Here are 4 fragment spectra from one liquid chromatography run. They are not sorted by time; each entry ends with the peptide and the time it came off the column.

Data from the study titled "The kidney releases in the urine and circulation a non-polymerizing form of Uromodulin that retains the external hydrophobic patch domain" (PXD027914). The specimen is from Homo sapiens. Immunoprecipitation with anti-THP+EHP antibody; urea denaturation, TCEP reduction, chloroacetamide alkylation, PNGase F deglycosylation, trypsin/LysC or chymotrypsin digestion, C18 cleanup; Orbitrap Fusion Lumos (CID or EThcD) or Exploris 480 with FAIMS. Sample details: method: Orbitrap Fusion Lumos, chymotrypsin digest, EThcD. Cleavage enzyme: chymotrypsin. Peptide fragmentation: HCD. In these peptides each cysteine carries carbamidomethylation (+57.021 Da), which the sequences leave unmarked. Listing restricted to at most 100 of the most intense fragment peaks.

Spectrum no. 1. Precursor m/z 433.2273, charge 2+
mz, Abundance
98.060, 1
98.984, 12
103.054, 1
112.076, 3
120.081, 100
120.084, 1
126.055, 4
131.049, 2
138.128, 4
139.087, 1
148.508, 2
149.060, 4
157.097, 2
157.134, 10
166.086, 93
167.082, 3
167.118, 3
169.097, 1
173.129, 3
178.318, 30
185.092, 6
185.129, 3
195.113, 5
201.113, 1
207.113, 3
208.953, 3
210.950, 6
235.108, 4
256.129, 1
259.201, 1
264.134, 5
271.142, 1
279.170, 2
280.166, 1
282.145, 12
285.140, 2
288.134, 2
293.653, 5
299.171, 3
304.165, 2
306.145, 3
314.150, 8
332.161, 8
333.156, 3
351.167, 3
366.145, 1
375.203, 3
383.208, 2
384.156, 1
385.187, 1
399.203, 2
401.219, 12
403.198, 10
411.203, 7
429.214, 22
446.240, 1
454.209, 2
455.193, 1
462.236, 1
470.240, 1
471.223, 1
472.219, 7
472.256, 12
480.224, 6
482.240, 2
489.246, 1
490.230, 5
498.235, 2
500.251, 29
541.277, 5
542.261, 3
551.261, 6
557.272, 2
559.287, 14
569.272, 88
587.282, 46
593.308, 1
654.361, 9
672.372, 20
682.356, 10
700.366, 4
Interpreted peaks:
166.086,y1 +F
279.170,y2 +I
195.113,b2 +PP
282.145,b3 +S
429.214,b4 +F
500.251,b5 +A
587.282,b6 +S
700.366,b7 +I
264.134,b3-18
411.203,b4-18
482.240,b5-18
569.272,b6-18
682.356,b7-18
167.118,a2
401.219,a4
472.256,a5
559.287,a6
672.372,a7
157.097,int PS-28
167.082,int PS-18
185.092,int PS
207.113,int SF-28
235.108,int SF
288.134,int SFA-18
306.145,int SFA
314.150,int PSF-18
332.161,int PSF
403.198,int PSFA
490.230,int PSFAS
120.081,immonium F
Sequence: PPSFASIF
Reliability: 99%
Retention time: 133.5 min

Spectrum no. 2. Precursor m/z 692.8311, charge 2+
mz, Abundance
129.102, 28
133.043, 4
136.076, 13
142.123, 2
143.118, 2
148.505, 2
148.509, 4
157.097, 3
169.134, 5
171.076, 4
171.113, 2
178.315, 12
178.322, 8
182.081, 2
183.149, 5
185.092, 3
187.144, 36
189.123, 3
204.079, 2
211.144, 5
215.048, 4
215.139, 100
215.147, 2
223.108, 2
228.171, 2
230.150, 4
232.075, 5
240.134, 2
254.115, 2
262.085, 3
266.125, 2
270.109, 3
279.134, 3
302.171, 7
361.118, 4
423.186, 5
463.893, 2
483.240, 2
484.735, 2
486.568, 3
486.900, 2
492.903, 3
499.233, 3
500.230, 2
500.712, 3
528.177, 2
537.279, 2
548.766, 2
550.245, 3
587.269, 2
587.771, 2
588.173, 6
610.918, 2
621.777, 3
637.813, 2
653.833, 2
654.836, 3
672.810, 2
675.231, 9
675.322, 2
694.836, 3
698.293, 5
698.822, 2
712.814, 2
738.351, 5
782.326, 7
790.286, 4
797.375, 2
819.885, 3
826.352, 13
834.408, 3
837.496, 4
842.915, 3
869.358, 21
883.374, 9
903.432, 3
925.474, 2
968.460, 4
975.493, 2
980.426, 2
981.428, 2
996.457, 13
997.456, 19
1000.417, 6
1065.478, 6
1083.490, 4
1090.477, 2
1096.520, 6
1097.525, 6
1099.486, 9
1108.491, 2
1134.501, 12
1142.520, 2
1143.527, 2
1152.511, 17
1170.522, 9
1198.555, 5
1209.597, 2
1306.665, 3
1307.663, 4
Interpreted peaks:
215.139,y2 +PV
302.171,y3 +S
925.474,y9
232.075,b2 +AC
361.118,b3 +E
698.293,b6 +VTH
826.352,b7 +Q
883.374,b8 +G
996.457,b9 +L
1083.490,b10 +S
1170.522,b11 +S
1065.478,b10-18
1152.511,b11-18
204.079,a2
968.460,a9
1142.520,a11
133.043,immonium C(cam)
1143.527,a11 iso1
Sequence: ACEVTHQGLSSPV
Reliability: 99%
Retention time: 31.8 min

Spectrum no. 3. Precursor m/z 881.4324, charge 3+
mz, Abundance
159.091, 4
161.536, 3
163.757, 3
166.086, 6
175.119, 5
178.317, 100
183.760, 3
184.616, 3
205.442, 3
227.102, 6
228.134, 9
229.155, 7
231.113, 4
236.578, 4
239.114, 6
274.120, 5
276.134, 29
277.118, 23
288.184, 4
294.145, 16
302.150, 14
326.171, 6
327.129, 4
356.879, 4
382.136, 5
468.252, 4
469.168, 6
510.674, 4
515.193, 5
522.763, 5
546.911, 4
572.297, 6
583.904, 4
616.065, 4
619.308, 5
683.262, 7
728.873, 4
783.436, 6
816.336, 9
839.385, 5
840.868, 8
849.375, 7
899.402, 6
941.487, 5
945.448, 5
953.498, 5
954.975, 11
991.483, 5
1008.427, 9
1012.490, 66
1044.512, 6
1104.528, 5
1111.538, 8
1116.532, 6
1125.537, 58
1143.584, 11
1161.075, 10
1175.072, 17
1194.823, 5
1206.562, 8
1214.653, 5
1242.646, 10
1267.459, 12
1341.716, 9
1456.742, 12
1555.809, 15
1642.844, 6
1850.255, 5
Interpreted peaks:
166.086,y1 +F
294.145,y2 +Q
619.308,y5 +PEV
783.436,b7
1044.512,b9 +TC
522.763,b9^2+
1143.584,b10 +V
572.297,b10^2+
1242.646,b11 +V
1341.716,b12 +V
1456.742,b13 +D
728.873,b13^2+
1555.809,b14 +V
1642.844,b15 +S
954.975,b17^2+ +HE
1012.490,b18^2+ +D
1125.537,b20^2+ +PE
1175.072,b21^2+ +V
276.134,y2-18
277.118,y2-17
1116.532,b20-18^2+
1214.653,a11
227.102,int PE
228.134,int VQ
326.171,int PEV
382.136,int HED
469.168,int SHED
Sequence: ISRTPEVTCVVVDVSHEDPEVQF
Reliability: 99%
Retention time: 131.3 min

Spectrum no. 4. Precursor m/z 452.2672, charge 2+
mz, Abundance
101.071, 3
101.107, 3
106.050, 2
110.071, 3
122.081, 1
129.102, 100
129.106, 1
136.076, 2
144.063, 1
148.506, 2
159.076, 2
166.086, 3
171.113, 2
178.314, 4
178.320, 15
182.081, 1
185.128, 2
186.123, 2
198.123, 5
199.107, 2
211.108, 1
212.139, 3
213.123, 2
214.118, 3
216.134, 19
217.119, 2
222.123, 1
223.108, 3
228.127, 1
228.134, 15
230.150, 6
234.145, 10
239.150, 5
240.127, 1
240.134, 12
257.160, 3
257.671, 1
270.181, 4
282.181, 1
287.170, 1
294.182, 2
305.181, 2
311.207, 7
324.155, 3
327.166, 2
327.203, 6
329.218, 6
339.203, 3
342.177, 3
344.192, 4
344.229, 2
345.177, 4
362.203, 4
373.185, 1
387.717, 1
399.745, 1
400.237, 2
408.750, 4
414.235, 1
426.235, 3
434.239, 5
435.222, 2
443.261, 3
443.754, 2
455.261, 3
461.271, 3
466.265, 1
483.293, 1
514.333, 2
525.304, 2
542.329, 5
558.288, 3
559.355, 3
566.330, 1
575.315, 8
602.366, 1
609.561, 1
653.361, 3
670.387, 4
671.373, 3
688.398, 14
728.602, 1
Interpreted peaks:
106.050,y1 +S
234.145,y2 +K
362.203,y3 +Q
461.271,y4 +V
575.315,y5 +N
688.398,y6 +L
408.750,y7^2+ +K
216.134,b2 +SK
329.218,b3 +L
443.261,b4 +N
542.329,b5 +V
670.387,b6 +Q
399.745,b7^2+ +K
217.119,y2-17
344.192,y3-18
345.177,y3-17
558.288,y5-17
671.373,y6-17
400.237,y7-17^2+
198.123,b2-18
199.107,b2-17
311.207,b3-18
426.235,b4-17
525.304,b5-17
653.361,b6-17
514.333,a5
443.754,p-17^2+
327.203,int LNV
342.177,int NVQ
455.261,int LNVQ
101.071,immonium Q
101.107,immonium K
Sequence: SKLNVQKS
Reliability: 99%
Retention time: 0.7 min